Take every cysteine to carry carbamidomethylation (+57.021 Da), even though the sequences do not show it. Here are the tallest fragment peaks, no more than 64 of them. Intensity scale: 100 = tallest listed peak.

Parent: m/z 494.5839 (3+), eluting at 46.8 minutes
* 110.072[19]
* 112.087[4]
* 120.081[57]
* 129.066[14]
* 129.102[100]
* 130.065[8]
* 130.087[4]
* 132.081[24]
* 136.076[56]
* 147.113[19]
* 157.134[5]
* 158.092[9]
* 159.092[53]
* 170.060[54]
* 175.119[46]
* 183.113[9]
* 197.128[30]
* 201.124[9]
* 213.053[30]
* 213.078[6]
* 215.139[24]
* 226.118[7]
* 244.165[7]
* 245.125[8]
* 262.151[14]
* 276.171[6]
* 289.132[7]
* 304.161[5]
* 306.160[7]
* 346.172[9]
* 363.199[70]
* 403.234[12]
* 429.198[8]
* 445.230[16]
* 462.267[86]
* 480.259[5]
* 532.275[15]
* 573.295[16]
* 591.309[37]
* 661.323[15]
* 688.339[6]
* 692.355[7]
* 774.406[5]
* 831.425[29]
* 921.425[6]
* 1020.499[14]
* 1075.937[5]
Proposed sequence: WFKVDNTEVTSR [99%]
Elemental formula: C66H100N18O21
Calculated monoisotopic mass: 1480.7310 Da
Error: -0.8 ppm
Share of listed intensity explained: 45%
Bond coverage: 7 of 11
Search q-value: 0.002
Observed mass: 1480.730 Da
Peak assignments: 112.087 (R-NH3 immonium); 120.081 (F immonium); 158.092 (y1-NH3); 159.092 (W immonium); 175.119 (y1); 183.113 (int VT-H2O); 201.124 (int VT); 245.125 (y2-NH3); 262.151 (y2); 276.171 (int FK); 306.160 (a2); 346.172 (y3-NH3); 363.199 (y3); 462.267 (y4); 573.295 (y5-H2O); 591.309 (y5); 692.355 (y6); 921.425 (y8)

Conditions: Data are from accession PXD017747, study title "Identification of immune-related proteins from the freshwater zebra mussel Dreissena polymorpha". The sample under study is from Dreissena polymorpha. Enzyme used for proteolysis: trypsin. MS/MS acquired on Q Exactive HF.